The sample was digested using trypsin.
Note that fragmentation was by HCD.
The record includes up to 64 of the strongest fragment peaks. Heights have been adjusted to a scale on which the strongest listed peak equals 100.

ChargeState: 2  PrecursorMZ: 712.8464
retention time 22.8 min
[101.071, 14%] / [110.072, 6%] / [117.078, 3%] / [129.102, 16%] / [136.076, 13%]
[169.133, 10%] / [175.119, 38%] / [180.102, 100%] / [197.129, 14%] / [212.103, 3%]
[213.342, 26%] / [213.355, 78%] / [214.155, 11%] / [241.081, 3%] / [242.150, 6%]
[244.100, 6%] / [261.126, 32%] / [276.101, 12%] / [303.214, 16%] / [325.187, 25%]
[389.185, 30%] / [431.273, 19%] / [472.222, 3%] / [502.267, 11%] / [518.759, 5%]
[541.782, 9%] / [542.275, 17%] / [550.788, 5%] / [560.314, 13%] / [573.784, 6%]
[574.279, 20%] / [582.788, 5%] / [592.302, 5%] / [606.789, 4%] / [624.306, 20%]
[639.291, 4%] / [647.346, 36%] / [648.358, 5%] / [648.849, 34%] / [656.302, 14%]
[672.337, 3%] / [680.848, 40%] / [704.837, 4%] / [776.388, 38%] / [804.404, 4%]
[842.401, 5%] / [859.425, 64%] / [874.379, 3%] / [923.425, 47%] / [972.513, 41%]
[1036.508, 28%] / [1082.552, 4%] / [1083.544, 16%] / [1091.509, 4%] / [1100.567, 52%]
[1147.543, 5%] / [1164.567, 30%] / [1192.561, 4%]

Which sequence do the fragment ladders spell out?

The neutral mass of the precursor (m/z 712.8464, 2+) is 1423.678 Da.

y ions read from the C-terminal end; the starting point is water plus a proton (19.018):
y1 175.119: +156.101 = R
y2 303.214: +128.095 = K
y3 431.273: +128.059 = Q
y4 560.314: +129.041 = E
y5 647.346: +87.032 = S
y6 776.388: +129.042 = E
y7 923.425: +147.037 = M(+15.99)
y8 1036.508: +113.083 = L/I
y9 1164.567: +128.059 = Q
Last y -> MH+ (whole peptide): 260.12 = a gap that fits L/I + M(+15.99), or P + Y (order open)

b series from the N-terminal end, starting value H+ (1.007):
b2 261.126: +260.119 = a gap that fits L/I + M(+15.99), or P + Y (order open)
b3 389.185: +128.059 = Q
b4 502.267: +113.082 = L/I

What the steps support is <260.119>QLM[+15.9949]ESEQKR; they leave the rest open. Any L could be I.

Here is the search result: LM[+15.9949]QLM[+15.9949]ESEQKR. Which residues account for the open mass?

- LM[+15.9949]: calculated 260.119, observed 260.119
Whole peptide: calculated 1423.680 Da, measured 1423.678.

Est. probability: 0.99
Annotation:
imm Q 101.07
y1 175.12
b2-CH4SO 197.13
b2 261.13
y2 303.21
b3-CH4SO 325.19
b3 389.19
y3 431.27
b4 502.27
y8^2 518.76
y9-CH4SO^2 550.79
y4 560.31
y9-H2O^2 573.78
y9-NH3^2 574.28
y9^2 582.79
y10-CH4SO^2 624.31
y5 647.35
y10^2 656.30
parent-CH4SO^2 680.85
y6 776.39
y7-CH4SO 859.43
y7 923.43
y8-CH4SO 972.51
y8 1036.51
y9-CH4SO 1100.57
y9-NH3 1147.54
y9 1164.57